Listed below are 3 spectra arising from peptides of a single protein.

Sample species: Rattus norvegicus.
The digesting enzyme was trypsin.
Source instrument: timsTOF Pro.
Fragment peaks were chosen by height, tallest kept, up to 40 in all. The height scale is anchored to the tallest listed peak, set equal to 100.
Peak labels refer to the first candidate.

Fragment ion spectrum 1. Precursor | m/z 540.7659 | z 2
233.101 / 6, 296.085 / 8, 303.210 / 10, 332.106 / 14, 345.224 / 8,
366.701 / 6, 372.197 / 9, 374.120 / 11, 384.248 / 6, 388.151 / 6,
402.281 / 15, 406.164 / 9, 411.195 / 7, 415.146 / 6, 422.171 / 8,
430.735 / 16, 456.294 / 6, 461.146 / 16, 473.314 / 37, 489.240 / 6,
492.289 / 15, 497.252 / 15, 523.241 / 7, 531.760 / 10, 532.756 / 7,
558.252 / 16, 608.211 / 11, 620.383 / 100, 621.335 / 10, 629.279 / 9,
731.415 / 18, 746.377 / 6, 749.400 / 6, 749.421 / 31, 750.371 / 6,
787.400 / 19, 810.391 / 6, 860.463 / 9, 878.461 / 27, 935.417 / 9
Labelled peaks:
303.210	y2
332.106	b3
366.701	y6-NH3²⁺
402.281	y3
430.735	y7-H2O²⁺
456.294	y4-NH3
461.146	b4
473.314	y4
497.252	y8²⁺
531.760	precursor-H2O²⁺
608.211	b5
620.383	y5
731.415	y6-H2O
749.421	y6
860.463	y7-H2O
878.461	y7
Suggested sequence: SDEEFAVRK
Match confidence: very strong
Next best: n/a

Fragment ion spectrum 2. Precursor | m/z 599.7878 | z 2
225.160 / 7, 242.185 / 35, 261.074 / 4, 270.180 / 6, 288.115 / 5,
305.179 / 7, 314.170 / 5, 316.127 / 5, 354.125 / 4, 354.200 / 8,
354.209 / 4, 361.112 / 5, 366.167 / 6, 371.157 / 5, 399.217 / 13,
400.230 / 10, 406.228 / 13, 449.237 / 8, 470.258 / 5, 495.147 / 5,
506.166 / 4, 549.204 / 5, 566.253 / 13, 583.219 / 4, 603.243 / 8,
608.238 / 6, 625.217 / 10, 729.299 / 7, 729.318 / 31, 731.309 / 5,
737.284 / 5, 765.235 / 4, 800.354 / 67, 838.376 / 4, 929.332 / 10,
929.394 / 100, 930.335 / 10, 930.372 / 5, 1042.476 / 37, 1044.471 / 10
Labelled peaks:
242.185	a2
270.180	b2
305.179	y3
314.170	internal IEA
399.217	b3
406.228	y4
470.258	b4
566.253	y5
729.318	y6
800.354	y7
929.394	y8
1042.476	y9
Suggested sequence: [Carbamidomethyl]-VIEAYC[Carbamidomethyl]TSAK
Match confidence: strong
Next best: n/a

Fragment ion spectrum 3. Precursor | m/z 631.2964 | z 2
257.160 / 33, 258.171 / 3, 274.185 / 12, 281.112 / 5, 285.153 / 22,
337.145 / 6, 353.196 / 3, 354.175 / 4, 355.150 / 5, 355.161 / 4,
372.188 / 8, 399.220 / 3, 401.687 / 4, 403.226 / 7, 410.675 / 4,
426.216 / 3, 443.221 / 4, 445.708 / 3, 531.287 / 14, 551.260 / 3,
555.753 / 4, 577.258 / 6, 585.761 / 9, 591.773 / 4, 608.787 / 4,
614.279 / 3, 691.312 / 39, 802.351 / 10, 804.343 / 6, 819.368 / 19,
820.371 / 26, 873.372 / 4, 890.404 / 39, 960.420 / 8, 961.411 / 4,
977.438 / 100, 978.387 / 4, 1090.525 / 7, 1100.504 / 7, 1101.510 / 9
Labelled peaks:
257.160	a2
274.185	y2
285.153	b2
354.175	b3-H2O
355.161	b3-NH3
372.188	b3
403.226	y3
443.221	b4
445.708	y7²⁺
531.287	y4
691.312	y5
802.351	y6-NH3
819.368	y6
873.372	y7-NH3
890.404	y7
960.420	y8-NH3
977.438	y8
1090.525	y9
Suggested sequence: [Carbamidomethyl]-NLSAQC[Carbamidomethyl]QEVR
Match confidence: strong
Next best: n/a

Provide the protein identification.
Rho guanine nucleotide exchange factor 7 (Arhgef7, O55043).

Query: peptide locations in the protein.
NLSAQCQEVR (265-274), SDEEFAVRK (516-524), VIEAYCTSAK (538-547).

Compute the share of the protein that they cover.
The peptides include 29 of the 646 residues of the protein (4%).